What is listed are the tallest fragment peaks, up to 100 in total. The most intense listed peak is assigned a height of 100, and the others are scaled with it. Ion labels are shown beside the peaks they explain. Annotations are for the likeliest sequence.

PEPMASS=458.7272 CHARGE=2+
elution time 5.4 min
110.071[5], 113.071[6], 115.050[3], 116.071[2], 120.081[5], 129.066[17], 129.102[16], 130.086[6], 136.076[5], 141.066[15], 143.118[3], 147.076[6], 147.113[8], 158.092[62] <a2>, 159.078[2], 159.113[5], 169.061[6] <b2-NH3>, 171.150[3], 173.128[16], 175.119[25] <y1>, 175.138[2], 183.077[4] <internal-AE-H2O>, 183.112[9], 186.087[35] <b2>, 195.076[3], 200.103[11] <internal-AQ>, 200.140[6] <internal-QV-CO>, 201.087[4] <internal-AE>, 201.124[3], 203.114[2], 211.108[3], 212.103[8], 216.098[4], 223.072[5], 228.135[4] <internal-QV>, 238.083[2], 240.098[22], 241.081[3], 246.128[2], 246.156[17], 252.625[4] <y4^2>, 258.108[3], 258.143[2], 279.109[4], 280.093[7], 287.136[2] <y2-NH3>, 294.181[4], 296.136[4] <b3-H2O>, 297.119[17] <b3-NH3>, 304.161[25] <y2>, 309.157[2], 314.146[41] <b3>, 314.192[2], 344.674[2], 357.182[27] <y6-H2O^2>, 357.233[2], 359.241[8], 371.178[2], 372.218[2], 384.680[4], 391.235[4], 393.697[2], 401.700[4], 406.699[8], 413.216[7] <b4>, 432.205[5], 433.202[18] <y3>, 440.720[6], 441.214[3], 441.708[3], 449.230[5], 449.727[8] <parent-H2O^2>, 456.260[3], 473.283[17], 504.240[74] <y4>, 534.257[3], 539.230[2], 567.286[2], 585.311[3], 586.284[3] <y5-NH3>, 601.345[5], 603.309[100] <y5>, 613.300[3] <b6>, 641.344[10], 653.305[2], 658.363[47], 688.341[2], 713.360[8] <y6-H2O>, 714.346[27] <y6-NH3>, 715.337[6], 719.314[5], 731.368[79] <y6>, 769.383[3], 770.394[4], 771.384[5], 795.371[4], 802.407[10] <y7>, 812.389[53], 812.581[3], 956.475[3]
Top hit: NAQVAEER (0.99)
Modifications: none
Calculated mass: 915.4410 Da
Precursor error: -1.3 ppm
Matched intensity: 56%
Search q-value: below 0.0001
Observed mass: 915.440 Da
Residues whose order the peaks leave open: none

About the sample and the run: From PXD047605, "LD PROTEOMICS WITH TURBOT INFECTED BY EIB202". The sample was sourced from Scophthalmus maximus. Sample details: material: liver lipid droplets; time: 48 hours post-injection; treatment: PBS injection (control). Digestion: trypsin. Peptides were fragmented with HCD and the spectra were recorded on Q Exactive HF.